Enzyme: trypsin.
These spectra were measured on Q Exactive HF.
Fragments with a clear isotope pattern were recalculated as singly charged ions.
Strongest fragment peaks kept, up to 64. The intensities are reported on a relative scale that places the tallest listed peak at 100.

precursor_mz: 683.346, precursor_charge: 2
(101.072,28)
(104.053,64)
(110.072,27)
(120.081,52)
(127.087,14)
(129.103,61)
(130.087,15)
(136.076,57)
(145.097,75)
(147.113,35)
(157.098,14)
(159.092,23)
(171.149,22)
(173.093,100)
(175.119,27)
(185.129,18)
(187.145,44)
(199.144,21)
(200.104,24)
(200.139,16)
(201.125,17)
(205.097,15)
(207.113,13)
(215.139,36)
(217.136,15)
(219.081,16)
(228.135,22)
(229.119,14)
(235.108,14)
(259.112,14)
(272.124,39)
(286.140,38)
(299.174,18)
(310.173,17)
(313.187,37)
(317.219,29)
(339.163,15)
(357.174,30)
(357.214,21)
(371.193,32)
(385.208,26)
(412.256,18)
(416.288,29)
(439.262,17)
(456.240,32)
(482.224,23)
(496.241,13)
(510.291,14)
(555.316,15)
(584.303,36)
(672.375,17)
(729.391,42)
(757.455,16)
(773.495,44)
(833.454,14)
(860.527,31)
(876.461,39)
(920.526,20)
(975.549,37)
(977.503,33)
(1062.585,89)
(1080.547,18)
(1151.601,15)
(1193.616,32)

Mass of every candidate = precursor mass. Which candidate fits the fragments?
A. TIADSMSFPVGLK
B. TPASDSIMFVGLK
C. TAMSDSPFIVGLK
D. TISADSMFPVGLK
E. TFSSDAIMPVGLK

C, namely TAMSDSPFIVGLK. The b and y ions that match come to 5 for A, 5 for B, 9 for C, 4 for D and 4 for E.

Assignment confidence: 90%
Identified fragments: 104.053 (M immonium), 120.081 (F immonium), 129.103 (y_1-H2O), 130.087 (y_1-NH3), 145.097 (a_2), 147.113 (y_1), 173.093 (b_2), 317.219 (y_3), 416.288 (y_4), 773.495 (y_7), 860.527 (y_8), 975.549 (y_9), 1062.585 (y_10), 1193.616 (y_11)